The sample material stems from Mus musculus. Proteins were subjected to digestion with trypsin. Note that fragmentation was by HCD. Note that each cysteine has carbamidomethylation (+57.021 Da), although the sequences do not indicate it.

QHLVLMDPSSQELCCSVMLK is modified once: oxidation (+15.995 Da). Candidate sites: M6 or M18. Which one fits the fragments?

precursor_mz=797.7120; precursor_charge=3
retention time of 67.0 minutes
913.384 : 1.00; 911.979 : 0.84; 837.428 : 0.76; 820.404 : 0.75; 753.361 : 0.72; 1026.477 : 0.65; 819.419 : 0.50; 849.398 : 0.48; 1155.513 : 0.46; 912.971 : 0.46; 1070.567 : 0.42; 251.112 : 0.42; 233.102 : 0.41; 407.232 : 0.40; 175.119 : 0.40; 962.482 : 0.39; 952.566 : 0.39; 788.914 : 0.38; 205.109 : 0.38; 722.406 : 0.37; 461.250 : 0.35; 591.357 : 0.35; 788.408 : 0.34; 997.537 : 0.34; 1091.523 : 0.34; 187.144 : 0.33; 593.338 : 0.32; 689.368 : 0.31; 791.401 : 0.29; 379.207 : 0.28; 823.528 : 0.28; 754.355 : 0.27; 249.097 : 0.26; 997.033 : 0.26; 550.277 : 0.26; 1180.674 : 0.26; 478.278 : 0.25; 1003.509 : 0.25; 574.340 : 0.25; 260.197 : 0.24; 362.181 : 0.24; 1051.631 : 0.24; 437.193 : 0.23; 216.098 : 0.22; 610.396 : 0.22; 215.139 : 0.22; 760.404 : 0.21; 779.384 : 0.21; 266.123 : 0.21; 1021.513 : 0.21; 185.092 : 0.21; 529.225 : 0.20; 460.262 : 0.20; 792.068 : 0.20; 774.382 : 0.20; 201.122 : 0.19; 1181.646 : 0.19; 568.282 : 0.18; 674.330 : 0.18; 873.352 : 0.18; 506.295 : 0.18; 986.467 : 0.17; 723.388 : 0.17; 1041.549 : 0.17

The modification resides on M18; written in full, QHLVLMDPSSQELCCSVM(ox)LK. What is seen for y6 at 753.361, b7 at 837.428 and y7 at 913.384 fits M18 and does not fit M6.

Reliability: 0.99
Identified fragments:
internal-PS	185.092
internal-SQ	216.098
b2-NH3	249.097
y2	260.197
b2	266.123
b3-NH3	362.181
b3	379.207
y3	407.232
b4-H2O	460.262
b4-NH3	461.250
b4	478.278
y4	506.295
internal-PSSQE	529.225
b5-NH3	574.340
b5	591.357
y5	593.338
b12-H2O 2+	674.330
y6-CH4SO	689.368
b6	722.406
y6	753.361
b7-H2O	819.419
b7-NH3	820.404
b7	837.428
y7-CH4SO	849.398
y7	913.384
y8-CH4SO	962.482
b9-H2O	1003.509
b9	1021.513
y8	1026.477
b10-NH3	1091.523
y9	1155.513